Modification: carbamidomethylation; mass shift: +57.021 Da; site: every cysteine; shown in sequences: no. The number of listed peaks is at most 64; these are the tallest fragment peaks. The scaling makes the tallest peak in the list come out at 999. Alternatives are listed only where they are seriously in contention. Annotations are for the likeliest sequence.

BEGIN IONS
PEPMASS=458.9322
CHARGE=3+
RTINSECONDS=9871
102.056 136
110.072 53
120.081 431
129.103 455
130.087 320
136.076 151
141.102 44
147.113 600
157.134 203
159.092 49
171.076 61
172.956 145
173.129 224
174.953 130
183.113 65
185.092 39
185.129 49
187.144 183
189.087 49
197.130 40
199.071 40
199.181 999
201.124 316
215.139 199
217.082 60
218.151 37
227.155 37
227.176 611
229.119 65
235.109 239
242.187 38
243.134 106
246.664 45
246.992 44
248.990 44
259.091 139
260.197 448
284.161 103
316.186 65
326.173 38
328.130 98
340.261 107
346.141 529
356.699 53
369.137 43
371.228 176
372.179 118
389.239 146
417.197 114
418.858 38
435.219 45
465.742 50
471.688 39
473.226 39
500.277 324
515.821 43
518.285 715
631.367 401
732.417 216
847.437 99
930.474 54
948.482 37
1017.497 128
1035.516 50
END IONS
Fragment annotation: y1 +K (147.11), y2 +L (260.20), y3 +E (389.24), y4 +E (518.29), y5 +L (631.37), y5^2+ (316.19), y6 +T (732.42), y7 +D (847.44), y8 +T (948.48), y9 +S (1035.52), b2 +LI (227.18), b3 +L (340.26), y1-18 (129.10), y1-17 (130.09), y2-18 (242.19), y3-18 (371.23), y4-18 (500.28), y8-18 (930.47), y8-18^2+ (465.74), y9-18 (1017.50), a2 (199.18), ST-18 internal (171.08), LS-28 internal (173.13), LS-18 internal (183.11), TL-28 internal (187.14), ST internal (189.09), TL-18 internal (197.13), TD-18 internal (199.07), LS internal (201.12), TL internal (215.14), TD internal (217.08), LE internal (243.13), EE internal (259.09), LEE internal (372.18), LSTD internal (417.20), TLEE internal (473.23), imm. E (102.06)
Candidate: LILSTDTLEELK
Confidence: 99%
Chemical formula: C61H107N13O22; Calculated monoisotopic mass: 1373.7654 Da; Share of listed intensity explained: 74%; Bond coverage: 10 of 11; Taxon: Homo sapiens; Neutral mass: 1373.775 Da; Order taken from the database: none

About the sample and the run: Taxonomy: Homo sapiens. Conditions of this sample: material: colorectal tissue, microdissected cells (FFPE); clinical group: normal mucosa. Digestion enzyme: trypsin. Fragmented using HCD.